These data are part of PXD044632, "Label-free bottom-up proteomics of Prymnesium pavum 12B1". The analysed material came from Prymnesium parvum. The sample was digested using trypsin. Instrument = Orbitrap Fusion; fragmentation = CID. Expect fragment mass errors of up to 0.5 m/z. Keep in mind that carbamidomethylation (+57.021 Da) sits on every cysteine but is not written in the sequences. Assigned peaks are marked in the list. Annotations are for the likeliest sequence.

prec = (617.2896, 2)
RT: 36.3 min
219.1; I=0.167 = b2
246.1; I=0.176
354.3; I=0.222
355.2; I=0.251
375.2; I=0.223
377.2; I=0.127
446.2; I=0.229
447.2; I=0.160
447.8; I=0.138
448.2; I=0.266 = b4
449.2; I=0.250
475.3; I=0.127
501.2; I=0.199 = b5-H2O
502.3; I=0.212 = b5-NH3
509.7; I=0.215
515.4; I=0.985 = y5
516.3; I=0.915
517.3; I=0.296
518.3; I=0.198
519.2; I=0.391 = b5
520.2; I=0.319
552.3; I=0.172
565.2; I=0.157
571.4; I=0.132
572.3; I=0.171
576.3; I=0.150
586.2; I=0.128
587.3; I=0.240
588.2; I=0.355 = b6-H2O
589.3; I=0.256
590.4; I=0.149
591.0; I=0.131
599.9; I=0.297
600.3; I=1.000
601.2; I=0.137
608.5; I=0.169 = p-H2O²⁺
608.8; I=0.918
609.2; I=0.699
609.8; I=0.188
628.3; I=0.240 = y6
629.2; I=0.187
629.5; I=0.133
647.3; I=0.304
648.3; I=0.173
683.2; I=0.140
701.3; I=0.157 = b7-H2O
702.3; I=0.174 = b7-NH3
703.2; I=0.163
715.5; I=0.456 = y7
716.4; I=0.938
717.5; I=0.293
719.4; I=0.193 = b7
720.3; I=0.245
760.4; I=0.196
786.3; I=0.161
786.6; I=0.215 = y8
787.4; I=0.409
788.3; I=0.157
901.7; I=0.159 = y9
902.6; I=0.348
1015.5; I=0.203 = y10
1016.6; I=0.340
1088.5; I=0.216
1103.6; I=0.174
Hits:
1. MSNDASLPAAEK (0.99)
Monoisotopic mass: 1232.5707 Da; Precursor mass error: -4.9 ppm; Cleavages seen: 6 of 11; Protein match: Mitochondrial 2-oxoglutarate/malate carrier protein (AB1Y20_005852, A0AB34J449)